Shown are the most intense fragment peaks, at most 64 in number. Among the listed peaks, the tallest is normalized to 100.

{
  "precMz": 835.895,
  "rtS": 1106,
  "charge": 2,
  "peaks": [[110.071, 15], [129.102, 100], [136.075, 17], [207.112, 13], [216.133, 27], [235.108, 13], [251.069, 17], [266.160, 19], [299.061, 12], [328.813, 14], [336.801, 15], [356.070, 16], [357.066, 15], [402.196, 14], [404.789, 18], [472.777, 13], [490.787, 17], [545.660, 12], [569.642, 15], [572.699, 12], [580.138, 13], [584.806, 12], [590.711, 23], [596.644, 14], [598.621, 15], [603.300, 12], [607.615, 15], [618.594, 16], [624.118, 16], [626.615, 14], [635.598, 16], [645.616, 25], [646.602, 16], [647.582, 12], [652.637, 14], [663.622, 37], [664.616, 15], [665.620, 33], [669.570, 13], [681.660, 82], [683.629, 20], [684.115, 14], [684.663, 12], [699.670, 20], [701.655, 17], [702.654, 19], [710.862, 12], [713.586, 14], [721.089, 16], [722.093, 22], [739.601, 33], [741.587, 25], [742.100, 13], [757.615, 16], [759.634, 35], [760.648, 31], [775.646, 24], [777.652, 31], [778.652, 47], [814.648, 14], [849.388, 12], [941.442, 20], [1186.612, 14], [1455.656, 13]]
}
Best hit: SKADYEKHKVYACE (0.90)
Calculated mass: 1669.7770 Da; Matched intensity: 13%; Cleavages seen: 5 of 13; Residues whose order the peaks leave open: S1-K2, A3-D4, Y5-K7, H8-V10, Y11-A12, C13-E14
Peaks accounted for:
251.069 → y2
849.388 → y7
1455.656 → y12
216.133 → b2
402.196 → b4
1186.612 → b10
710.862 → b12^2
941.442 → b8-H2O
584.806 → b10-H2O^2
110.071 → Imm-H
136.075 → Imm-Y

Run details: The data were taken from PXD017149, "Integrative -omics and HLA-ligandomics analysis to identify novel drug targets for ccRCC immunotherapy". The sample was prepared from Homo sapiens. Sample conditions: material: tumor tissue; clinical group: clear cell renal cell carcinoma; extract: HLA class II peptides (Tü39 and L243 immunoprecipitation). There was no protease digestion in this experiment. MS2 spectra: HCD, acquired on LTQ Orbitrap.